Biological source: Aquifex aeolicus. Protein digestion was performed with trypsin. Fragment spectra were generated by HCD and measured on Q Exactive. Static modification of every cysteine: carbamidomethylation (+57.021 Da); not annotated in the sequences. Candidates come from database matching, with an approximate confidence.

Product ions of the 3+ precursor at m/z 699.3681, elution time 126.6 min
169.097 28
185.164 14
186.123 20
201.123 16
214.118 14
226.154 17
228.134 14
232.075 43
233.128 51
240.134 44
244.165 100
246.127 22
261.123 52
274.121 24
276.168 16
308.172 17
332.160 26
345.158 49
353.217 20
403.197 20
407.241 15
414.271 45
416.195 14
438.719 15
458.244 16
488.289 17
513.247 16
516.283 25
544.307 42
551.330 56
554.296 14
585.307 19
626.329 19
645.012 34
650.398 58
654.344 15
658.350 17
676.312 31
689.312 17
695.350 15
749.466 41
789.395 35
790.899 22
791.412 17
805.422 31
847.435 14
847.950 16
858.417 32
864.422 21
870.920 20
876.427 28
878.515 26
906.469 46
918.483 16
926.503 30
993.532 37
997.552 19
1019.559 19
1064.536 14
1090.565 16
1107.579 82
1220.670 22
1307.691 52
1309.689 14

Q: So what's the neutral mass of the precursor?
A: Computed: 2095.082 Da. Method: (m/z − 1.00728) × 3.

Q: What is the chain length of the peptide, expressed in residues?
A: Number of residues: 19.

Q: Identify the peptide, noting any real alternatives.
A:
- YPAALCISINDEVVHGLPK, probability 0.95

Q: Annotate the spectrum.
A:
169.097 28 int(PA)
185.164 14 ?
186.123 20 ?
201.123 16 int(IS)
214.118 14 ?
226.154 17 y2-H2O
228.134 14 int(IN)
232.075 43 ?
233.128 51 a2
240.134 44 int(PAA)
244.165 100 y2
246.127 22 int(LC-CO)
261.123 52 b2
274.121 24 int(LC)
276.168 16 y5 2+
308.172 17 int(HGL)
332.160 26 b3
345.158 49 int(ALC)
353.217 20 int(PAAL)
403.197 20 b4
407.241 15 int(VHGL)
414.271 45 y4
416.195 14 int(AALC)
438.719 15 ?
458.244 16 int(ALCI)
488.289 17 a5
513.247 16 int(PAALC)
516.283 25 b5
544.307 42 ?
551.330 56 y5
554.296 14 y10 2+
585.307 19 ?
626.329 19 int(PAALCI)
645.012 34 y18 3+
650.398 58 y6
654.344 15 y12 2+
658.350 17 ?
676.312 31 b6
689.312 17 ?
695.350 15 ?
749.466 41 y7
789.395 35 b7
790.899 22 y14 2+
791.412 17 ?
805.422 31 ?
847.435 14 ?
847.950 16 ?
858.417 32 b8-H2O
864.422 21 ?
870.920 20 ?
876.427 28 b8
878.515 26 y8
906.469 46 ?
918.483 16 y17 2+
926.503 30 ?
993.532 37 y9
997.552 19 ?
1019.559 19 ?
1064.536 14 ?
1090.565 16 ?
1107.579 82 y10
1220.670 22 y11
1307.691 52 y12
1309.689 14 ?